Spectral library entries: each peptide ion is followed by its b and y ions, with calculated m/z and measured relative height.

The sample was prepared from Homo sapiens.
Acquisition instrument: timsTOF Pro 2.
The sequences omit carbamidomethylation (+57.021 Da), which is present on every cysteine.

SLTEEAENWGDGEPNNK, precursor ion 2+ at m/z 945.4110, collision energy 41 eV
375.199 56 y3+
431.214 58 b4+
472.251 100 y4+
560.256 71 b5+
631.293 10 b6+
658.315 47 y6+
760.336 75 b7+
830.364 46 y8+
874.379 88 b8+
1016.443 46 y9+
1060.458 38 b9+
1130.486 8 y10+
1232.507 72 b11+
1259.529 25 y11+
1418.571 32 b13+

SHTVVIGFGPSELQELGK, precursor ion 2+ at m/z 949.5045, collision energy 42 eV
225.098 100 b2+
425.214 57 b4+
524.283 94 b5+
637.367 67 b6+
687.404 42 y6+
694.388 65 b7+
1000.531 81 y9+
1057.552 62 y10+
1261.642 35 y12+
1673.911 9 y16+

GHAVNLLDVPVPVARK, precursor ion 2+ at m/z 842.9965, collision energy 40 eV
195.088 27 b2+
365.193 7 b4+
592.320 40 b6+
705.404 48 b7+
766.493 86 y7+
865.562 85 y8+
980.589 100 y9+

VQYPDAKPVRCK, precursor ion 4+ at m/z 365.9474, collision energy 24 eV
307.143 36 y2+
394.234 77 y6++
429.753 87 y7++
463.245 57 y3+
487.266 62 y8++
499.769 37 b9++
535.792 71 y9++
562.313 53 y4+
659.366 100 y5+
787.461 56 y6+
858.498 68 y7+
973.525 33 y8+

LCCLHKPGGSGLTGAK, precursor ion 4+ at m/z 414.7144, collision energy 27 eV
274.122 70 b2+
275.171 90 y3+
376.219 77 y4+
434.153 90 b3+
486.777 95 y11++
489.303 20 y5+
512.247 76 b9++
546.325 41 y6+
640.816 89 b12++
684.296 82 b5+
691.864 100 y14++
747.400 87 y9+
844.452 87 y10+
966.465 8 b8+
972.547 65 y11+

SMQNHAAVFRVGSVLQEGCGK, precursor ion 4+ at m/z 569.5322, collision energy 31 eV
219.080 60 b2+
364.165 44 y3+
421.186 70 y4+
550.229 39 y5+
567.285 100 y11++
598.240 26 b5+
621.314 40 b11++
645.335 91 y12++
649.825 6 b12++
678.288 11 y6+
693.341 64 b13++
718.869 73 y13++
740.314 55 b7+
742.875 58 b14++
768.404 44 y14++
791.372 31 y7+
803.922 57 y15++
839.441 41 y16++
863.446 58 b16++
907.970 52 y17++
956.478 33 b18++
1289.663 36 y12+

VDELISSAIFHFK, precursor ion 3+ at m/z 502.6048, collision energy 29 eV
344.145 89 b3+
431.240 20 y3+
457.229 61 b4+
525.293 94 y9++
578.309 57 y4+
581.835 93 y10++
691.393 56 y5+
849.462 45 y7+
936.494 100 y8+
1049.578 79 y9+

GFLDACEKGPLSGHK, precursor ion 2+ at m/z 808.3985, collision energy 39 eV
428.225 43 y4+
433.208 46 b4+
504.245 63 b5+
695.383 47 y7+
823.478 100 y8+
952.521 80 y9+
1183.589 27 y11+

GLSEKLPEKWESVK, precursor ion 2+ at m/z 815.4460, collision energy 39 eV
333.213 100 y3+
515.282 48 b5+
628.366 94 b6+
725.419 45 b7+
776.430 57 y6+
1002.525 64 y8+
1115.609 45 y9+
1168.636 36 b10+